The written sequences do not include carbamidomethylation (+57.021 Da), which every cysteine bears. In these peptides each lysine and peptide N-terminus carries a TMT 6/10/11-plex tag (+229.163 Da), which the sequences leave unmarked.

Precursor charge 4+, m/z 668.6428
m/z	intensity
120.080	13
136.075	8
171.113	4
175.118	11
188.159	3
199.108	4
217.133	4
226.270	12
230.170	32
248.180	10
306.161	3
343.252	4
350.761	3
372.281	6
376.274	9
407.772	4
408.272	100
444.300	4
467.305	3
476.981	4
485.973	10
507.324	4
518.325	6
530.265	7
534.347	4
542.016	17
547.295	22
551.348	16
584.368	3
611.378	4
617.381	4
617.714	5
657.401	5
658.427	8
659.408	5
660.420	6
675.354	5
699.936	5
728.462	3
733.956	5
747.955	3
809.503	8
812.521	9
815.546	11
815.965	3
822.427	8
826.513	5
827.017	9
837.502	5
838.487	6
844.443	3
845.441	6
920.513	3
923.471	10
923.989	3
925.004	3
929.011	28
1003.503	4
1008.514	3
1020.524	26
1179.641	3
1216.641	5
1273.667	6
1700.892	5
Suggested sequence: LKDPEKGPVPTFQPFQR, 99%
Monoisotopic mass: 2670.5466 Da | Share of listed intensity explained: 66% | Cleavages seen: 13 of 16 | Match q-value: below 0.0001 | Protein: Negative elongation factor E (NELFE, P18615) | Position in protein: 96-112 | Taxon: Homo sapiens | Stretches of unproven order: P4-E5, P14-Q16
Fragment annotation: {"y1": 175.118, "y4": 547.295, "y5": 675.354, "y6": 822.427, "y7": 923.471, "y8": 1020.524, "y10": 1216.641, "y11": 1273.667, "y12 2+": 815.965, "y14 2+": 929.011, "b1": 343.252, "b2 2+": 350.761, "b3": 815.546, "b3 2+": 408.272, "b7 2+": 728.462, "b7 3+": 485.973, "b8 3+": 518.325, "b9 2+": 826.513, "b9 3+": 551.348, "b11 3+": 617.381, "y4-NH3": 530.265, "y8-NH3": 1003.503, "int PT-CO": 171.113, "int PT": 199.108, "int PEKGPV": 837.502, "imm F": 120.080, "whole tag": 230.170, "b11 3+ isotope": 617.714, "b9 2+ isotope": 827.017}

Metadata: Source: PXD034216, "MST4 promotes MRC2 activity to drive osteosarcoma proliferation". Source organism: Homo sapiens. Experimental condition: strain: SaOS-2; material: osteosarcoma cells; tmt mix: MST4 overexpression and empty vector control, three replicates each. Proteolysis: trypsin. The spectra come from Orbitrap Fusion, and fragmentation was by HCD.